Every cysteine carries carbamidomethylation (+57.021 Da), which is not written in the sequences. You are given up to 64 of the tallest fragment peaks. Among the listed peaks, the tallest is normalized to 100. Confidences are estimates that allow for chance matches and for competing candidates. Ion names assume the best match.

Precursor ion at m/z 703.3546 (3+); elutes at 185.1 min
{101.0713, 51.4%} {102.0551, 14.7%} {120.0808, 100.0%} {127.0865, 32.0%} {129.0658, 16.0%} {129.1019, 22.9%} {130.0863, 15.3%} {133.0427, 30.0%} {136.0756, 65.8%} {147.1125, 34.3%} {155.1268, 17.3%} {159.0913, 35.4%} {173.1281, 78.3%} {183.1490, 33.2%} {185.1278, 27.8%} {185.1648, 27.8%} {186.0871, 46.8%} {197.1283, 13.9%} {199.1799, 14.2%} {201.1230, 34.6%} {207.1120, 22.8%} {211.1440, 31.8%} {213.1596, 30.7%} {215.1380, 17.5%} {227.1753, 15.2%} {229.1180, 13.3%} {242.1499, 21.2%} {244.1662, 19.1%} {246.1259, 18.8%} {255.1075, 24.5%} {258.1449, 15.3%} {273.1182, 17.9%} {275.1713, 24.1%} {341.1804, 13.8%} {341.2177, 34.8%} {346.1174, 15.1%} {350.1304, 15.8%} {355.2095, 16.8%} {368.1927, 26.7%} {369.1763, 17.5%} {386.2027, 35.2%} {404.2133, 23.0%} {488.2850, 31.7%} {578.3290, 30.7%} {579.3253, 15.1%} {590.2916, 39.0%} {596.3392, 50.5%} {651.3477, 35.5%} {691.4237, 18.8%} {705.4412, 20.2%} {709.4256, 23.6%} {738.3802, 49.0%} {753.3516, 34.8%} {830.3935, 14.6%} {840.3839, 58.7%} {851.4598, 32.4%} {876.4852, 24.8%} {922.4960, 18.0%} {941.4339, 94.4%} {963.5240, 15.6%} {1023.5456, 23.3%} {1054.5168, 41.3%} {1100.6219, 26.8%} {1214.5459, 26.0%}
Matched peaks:
101.07	a1+
102.06	E immonium
129.10	y1-H2O+
130.09	y1-NH3+
133.04	C(cam) immonium
136.08	Y immonium
147.11	y1+
159.09	W immonium
173.13	internal SL-CO
183.15	internal LP-CO
186.09	b2+
197.13	internal LT-H2O
199.18	internal LL-CO
201.12	internal SL
211.14	internal LP
215.14	internal LT
227.18	internal LL
255.11	b3-H2O+
258.14	y2-NH3+
273.12	b3+
275.17	y2+
346.12	internal GQC
368.19	b4-H2O+
369.18	b4-NH3+
386.20	b4+
404.21	y3+
578.33	b6-H2O+
590.29	y4+
596.34	b6+
709.43	b7+
753.35	y5+
840.38	y6+
876.49	b9-H2O+
941.43	y7+
1214.55	y9+
Proposed peptide: QGSLPLLGQCLTSYWEQK [0.99]
Formula: C94H146N24O29S
Monoisotopic mass: 2107.0408 Da
Explained intensity: 60%
Cleavages seen: 13 of 17
Source protein: L-fucose kinase (FCSK, Q8N0W3)
Location: 976-993
Protein's organism: Homo sapiens
Observed mass: 2107.042 Da

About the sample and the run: Material from Homo sapiens was analysed. Conditions of this sample: material: prostate tissue (FFPE radical prostatectomy); extract: whole cell protein extract, SAX fractionated; method: Super-SILAC spike-in reference, Q Exactive. The protein sample was treated with trypsin for digestion. Fragmentation method: HCD.